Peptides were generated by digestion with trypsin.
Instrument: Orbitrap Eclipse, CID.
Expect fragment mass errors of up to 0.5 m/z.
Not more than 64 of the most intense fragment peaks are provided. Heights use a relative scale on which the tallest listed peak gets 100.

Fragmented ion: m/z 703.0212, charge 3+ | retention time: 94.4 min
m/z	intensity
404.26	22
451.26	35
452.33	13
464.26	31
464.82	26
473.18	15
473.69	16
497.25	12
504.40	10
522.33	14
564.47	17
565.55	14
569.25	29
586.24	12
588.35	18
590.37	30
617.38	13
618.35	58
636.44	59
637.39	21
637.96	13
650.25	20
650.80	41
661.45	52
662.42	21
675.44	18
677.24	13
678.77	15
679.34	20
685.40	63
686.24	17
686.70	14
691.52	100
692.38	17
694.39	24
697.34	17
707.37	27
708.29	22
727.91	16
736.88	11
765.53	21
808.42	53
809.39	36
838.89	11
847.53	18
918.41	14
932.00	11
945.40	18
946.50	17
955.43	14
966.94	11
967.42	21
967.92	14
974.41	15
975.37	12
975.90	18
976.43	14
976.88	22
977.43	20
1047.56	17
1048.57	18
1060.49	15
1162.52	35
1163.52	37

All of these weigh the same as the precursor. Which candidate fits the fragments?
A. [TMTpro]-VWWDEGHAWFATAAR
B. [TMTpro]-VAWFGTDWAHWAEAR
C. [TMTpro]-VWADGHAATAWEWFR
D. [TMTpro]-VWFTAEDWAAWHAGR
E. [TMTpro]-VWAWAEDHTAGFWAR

Choice E ([TMTpro]-VWAWAEDHTAGFWAR).

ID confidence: 99%
Fragment assignments:
ion	m/z
y_5	636.44
y_6	707.37
y_7	808.42
y_8	945.40
y_8++	473.18
y_9	1060.49
b_1	404.26
b_2	590.37
b_3	661.45
b_4	847.53
b_6	1047.56
b_7	1162.52
b_8++	650.80
b_12++	838.89
b_14++	966.94
y_5-H2O	618.35
prec-H2O+++	697.34
y_5 M+1	637.39
b_3 M+1	662.42
y_7 M+1	809.39